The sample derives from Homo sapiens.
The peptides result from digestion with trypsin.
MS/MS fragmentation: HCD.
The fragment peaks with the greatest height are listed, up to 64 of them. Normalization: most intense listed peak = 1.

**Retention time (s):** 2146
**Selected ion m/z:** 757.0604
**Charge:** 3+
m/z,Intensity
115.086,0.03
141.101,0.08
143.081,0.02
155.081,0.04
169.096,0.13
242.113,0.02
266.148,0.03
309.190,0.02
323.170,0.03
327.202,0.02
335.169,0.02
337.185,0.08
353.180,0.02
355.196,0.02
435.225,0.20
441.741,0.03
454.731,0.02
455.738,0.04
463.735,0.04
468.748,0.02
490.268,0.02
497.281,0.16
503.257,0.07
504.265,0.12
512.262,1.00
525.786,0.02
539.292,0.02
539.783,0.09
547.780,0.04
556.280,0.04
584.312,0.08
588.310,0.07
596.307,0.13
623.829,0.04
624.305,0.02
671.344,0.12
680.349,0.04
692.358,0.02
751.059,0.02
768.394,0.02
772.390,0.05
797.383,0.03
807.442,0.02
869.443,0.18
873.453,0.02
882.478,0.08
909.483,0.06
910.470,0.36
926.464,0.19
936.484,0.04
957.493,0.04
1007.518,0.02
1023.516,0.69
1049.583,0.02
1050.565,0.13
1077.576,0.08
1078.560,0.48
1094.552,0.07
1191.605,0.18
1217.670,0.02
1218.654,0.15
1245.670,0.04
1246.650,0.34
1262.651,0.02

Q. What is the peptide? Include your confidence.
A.
1. AAQ[Deamidated]GARPSGLPAPAPGPTSSPGPAR (99%)

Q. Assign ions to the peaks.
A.
| m/z | ion |
|---|---|
| 512.262 | y11++ |
| 1023.516 | y11 |
| 1078.560 | b12 |
| 910.470 | b10 |
| 1246.650 | b14 |
| 435.225 | y9++ |
| 926.464 | y10 |
| 869.443 | y9 |
| 1191.605 | y13 |
| 497.281 | y5 |
| 1218.654 | a14 |
| 596.307 | y13++ |
| 1050.565 | a12 |
| 169.096 | internal PA |
| 671.344 | y7 |
| 504.265 | b11++ |
| 539.783 | b12++ |
| 882.478 | a10 |
| 141.101 | internal PA-CO |
| 584.312 | y6 |
| 337.185 | internal PAPA |
| 588.310 | b13++ |
| 503.257 | y11-H2O++ |
| 1094.552 | y12 |
| 772.390 | y8 |
| 463.735 | y10++ |
| 623.829 | b14++ |
| 155.081 | internal PG |
| 680.349 | y15++ |
| 556.280 | b6 |
| 455.738 | b10++ |
| 547.780 | y12++ |
| 323.170 | internal PAPG |
| 115.086 | a2 |
| 266.148 | internal PAP |
| 797.383 | b9 |
| 751.059 | precursor-H2O+++ |
| 454.731 | y10-H2O++ |
| 143.081 | b2 |
| 1262.651 | y14 |
| 355.196 | internal PSGL |
| 1007.518 | b11 |
| 353.180 | internal PGPT |
| 242.113 | internal PSG |